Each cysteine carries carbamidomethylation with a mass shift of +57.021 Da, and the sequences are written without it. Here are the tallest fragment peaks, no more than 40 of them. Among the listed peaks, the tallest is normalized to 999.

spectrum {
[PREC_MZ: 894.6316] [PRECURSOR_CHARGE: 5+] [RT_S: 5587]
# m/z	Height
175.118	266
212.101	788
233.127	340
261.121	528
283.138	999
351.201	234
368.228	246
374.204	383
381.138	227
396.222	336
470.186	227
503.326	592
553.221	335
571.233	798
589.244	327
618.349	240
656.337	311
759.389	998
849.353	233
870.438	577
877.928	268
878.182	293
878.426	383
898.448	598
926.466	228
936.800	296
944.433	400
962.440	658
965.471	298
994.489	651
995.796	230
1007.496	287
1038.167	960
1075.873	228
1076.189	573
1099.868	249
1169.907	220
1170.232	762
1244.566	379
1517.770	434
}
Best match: GPECTPYLPNAIM(+15.99)TTNPYVRPDDYGIPITAQHHDDKTVR, 55%
Fragment matches: 283.14 int(PNA) | 759.39 y(13)++ | 898.45 y(23)+++ | 503.33 y(4) | 870.44 y(7) | 1517.77 y(13) | 374.20 int(PYL) | 396.22 int(LPNA) | 656.34 int(PYLPNA) | 1007.50 y(8) | 175.12 y(1) | 618.35 y(5)

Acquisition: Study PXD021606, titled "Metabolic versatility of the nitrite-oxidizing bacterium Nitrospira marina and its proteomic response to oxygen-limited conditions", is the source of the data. This one is from Nitrospira marina Nb-295. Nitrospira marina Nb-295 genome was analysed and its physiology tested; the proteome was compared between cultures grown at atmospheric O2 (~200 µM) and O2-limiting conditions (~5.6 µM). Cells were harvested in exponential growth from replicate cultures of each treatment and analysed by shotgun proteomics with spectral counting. Conditions of this sample: strain: Nb-295; material: cells. enzyme=trypsin. Instrument: Q Exactive.